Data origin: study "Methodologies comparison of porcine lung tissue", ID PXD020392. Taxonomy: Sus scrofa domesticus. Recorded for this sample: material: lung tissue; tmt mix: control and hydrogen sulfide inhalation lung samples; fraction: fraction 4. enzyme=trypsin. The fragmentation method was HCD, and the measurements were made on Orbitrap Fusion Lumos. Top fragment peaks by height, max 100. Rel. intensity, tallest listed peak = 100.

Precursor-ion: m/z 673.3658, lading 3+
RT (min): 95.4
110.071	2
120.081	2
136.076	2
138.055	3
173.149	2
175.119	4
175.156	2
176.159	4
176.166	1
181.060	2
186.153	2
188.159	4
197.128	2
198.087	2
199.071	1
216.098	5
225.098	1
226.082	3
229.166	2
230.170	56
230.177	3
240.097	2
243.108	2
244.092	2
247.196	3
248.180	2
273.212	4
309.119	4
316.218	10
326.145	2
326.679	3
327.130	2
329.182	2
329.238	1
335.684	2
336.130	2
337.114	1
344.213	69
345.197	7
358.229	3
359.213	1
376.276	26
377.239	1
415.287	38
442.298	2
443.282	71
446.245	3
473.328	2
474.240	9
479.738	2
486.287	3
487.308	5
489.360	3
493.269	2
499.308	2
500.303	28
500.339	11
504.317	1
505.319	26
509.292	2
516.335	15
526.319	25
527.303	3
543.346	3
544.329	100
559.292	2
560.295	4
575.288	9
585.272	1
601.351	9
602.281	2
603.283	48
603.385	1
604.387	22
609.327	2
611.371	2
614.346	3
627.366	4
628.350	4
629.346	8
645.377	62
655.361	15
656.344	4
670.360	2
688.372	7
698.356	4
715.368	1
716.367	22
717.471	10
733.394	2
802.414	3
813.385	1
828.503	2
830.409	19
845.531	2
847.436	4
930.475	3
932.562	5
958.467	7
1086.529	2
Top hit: [TMT6plex]-DEEINQQSQLVEK[TMT6plex] - confident
Mods: a TMT 6/10/11-plex tag on the N-terminus and a TMT 6/10/11-plex tag on K13
Mass error: +1.1 ppm
Share of listed intensity explained: 33%
Bond coverage: 12 of 12
Neutral mass: 2017.076 Da
Order taken from the database: none
What each peak is: whole tag = 230.170 | SQL internal = 329.182 | b1 = 345.197 | y1 = 376.276 | a2 = 446.245 | b2 = 474.240 | y2-H2O = 487.308 | y2 = 505.319 | a3 = 575.288 | b3-H2O = 585.272 | b3 = 603.283 | y3 = 604.387 | a4 = 688.372 | b4-H2O = 698.356 | b4 = 716.367 | y4 = 717.471 | a5 = 802.414 | b5-NH3 = 813.385 | y5-NH3 = 828.503 | b5 = 830.409 | y5 = 845.531 | a6 = 930.475 | y6 = 932.562 | b6 = 958.467 | b7 = 1086.529